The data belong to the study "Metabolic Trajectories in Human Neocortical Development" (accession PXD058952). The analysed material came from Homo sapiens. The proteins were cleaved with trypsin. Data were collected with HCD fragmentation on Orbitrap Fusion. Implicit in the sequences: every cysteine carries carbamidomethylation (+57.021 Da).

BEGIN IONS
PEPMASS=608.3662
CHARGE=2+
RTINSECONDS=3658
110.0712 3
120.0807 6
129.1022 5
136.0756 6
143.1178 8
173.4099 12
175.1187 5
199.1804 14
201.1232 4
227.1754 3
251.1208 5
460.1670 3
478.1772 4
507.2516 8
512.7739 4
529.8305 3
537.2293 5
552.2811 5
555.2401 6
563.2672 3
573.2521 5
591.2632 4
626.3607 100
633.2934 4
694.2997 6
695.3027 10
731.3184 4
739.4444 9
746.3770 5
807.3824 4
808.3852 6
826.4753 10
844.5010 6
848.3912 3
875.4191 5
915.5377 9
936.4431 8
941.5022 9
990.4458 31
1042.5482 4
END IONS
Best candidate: SAK[+14.0157]AGVIFPVGR
Confidence: 40%
Alternative assignments: none close
Measured neutral mass: 1214.718 Da
Peak labels: 915.5377 (y9), 844.5010 (y8), 120.0807 (imm. F), 175.1187 (y1)